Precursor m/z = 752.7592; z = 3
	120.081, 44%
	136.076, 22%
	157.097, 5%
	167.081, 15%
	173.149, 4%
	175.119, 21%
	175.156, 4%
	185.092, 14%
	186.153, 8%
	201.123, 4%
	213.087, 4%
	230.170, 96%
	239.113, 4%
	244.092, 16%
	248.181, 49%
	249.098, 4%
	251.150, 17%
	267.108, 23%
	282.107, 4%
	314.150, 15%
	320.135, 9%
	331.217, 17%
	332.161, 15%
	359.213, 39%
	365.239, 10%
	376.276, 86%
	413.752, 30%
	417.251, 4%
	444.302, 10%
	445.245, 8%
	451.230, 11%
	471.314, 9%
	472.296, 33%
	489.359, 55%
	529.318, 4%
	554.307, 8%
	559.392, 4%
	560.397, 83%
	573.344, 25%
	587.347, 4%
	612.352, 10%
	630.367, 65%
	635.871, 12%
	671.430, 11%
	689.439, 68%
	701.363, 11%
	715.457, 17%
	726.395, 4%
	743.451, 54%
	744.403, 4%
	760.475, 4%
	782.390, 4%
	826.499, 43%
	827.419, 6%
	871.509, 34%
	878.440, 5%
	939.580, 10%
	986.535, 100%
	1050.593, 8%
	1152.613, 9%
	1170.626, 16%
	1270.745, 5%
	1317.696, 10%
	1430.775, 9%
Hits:
1. (+229.16)-EITGIQDPSFLHEALK(+229.16) | 0.99
Molecular formula: C97[13C]8H168N22[15N]2O30 | Intensity explained: 85% | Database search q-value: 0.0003 | From protein: Ubiquitin carboxyl-terminal hydrolase 28 (USP28, Q96RU2) | Location: 30-45
Explained peaks:
120.081	Imm-F
157.097	int(PS-CO)
167.081	int(PS-H2O)
185.092	int(PS)
213.087	int(DP)
230.170	whole tag
239.113	int(HE-CO)
244.092	int(QD)
249.098	int(HE-H2O)
251.150	int(LH)
267.108	int(HE)
314.150	int(PSF-H2O)
331.217	a1
332.161	int(PSF)
359.213	b1
376.276	y1
413.752	y5++
444.302	a2
445.245	int(PSFL)
451.230	int(LHEA)
472.296	b2
489.359	y2
560.397	y3
573.344	b3
587.347	y8++
612.352	b4-H2O
630.367	b4
635.871	y9++
671.430	y4-H2O
689.439	y4
715.457	a5
743.451	b5
826.499	y5
871.509	b6
939.580	y6
986.535	b7
1152.613	b9-H2O
1170.626	b9
1270.745	y9
1317.696	b10
1430.775	b11

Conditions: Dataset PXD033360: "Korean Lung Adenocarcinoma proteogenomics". The sample material stems from Homo sapiens. Proteins were digested with trypsin. Precursors were fragmented using HCD; instrument: Q Exactive.